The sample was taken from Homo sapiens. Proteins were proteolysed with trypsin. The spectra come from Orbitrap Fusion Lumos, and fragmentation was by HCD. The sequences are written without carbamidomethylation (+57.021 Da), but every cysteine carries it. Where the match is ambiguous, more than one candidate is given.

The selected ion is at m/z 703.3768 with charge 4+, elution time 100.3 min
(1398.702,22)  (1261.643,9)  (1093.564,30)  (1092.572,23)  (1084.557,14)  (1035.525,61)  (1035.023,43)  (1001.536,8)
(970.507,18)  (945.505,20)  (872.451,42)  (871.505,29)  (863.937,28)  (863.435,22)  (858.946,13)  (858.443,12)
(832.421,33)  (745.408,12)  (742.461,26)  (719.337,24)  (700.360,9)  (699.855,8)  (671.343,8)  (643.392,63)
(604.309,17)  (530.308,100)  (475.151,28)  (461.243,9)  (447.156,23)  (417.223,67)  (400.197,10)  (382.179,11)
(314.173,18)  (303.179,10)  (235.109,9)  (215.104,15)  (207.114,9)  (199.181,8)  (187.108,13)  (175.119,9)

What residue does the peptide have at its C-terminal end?
R, that is, arginine.

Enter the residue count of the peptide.
It contains 25 residues.

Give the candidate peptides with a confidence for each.
YAFLLHGYQPAHPTFPVEVLINAGR
Reliability: 0.99

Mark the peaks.
y1 175.119, a2 207.114, b2 235.109, y3 303.179, b3 382.179, y4-NH3 400.197, y4 417.223, y5 530.308, y6 643.392, PTFPVE internal 671.343, b12++ 699.855, b12++ isotope 700.360, y7 742.461, b6 745.408, b15-H2O++ 863.435, b15-H2O++ isotope 863.937, y8 871.505, b17++ 970.507, b18++ 1035.023, b18++ isotope 1035.525, b19++ 1084.557, b11 1261.643, b12 1398.702